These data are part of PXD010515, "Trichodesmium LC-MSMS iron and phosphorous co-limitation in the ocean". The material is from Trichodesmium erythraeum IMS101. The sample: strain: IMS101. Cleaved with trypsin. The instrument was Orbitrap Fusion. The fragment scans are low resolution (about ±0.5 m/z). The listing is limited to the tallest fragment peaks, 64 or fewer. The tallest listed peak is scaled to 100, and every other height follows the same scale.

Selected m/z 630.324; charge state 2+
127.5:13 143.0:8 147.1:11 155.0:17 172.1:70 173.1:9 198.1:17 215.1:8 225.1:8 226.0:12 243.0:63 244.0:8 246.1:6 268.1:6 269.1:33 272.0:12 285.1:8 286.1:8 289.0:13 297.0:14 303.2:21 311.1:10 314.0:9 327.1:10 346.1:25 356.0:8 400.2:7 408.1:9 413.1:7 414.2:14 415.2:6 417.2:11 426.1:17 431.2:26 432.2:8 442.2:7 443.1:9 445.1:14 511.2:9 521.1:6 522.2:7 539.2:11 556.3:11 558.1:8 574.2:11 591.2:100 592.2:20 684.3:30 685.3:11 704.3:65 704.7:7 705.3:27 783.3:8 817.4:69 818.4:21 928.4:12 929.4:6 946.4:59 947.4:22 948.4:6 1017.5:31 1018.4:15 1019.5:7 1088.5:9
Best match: GNAAELIC[Carbamidomethyl]QGVK
Chance of being right: 99%
Runners-up: none in contention
Elemental formula: C52H90N16O18S; Intensity explained: 69%; Bonds covered: 10 of 11; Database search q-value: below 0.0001; Source protein: Cyanophycin synthetase (Tery_1965, Q113V7); Precursor neutral mass: 1258.633 Da
Annotation: 147.1: y1, 246.1: y2, 303.2: y3, 431.2: y4, 591.2: y5, 704.3: y6, 817.4: y7, 946.4: y8, 1017.5: y9, 1088.5: y10, 172.1: b2, 243.0: b3, 314.0: b4, 443.1: b5, 556.3: b6, 285.1: y3-H2O, 413.1: y4-H2O, 414.2: y4-NH3, 574.2: y5-NH3, 928.4: y8-H2O, 155.0: b2-NH3, 225.1: b3-H2O, 226.0: b3-NH3, 297.0: b4-NH3, 426.1: b5-NH3, 539.2: b6-NH3, 215.1: a3, 286.1: a4 or y3-NH3, 432.2: y4+i, 592.2: y5+i, 818.4: y7+i, 947.4: y8+i, 1018.4: y9+i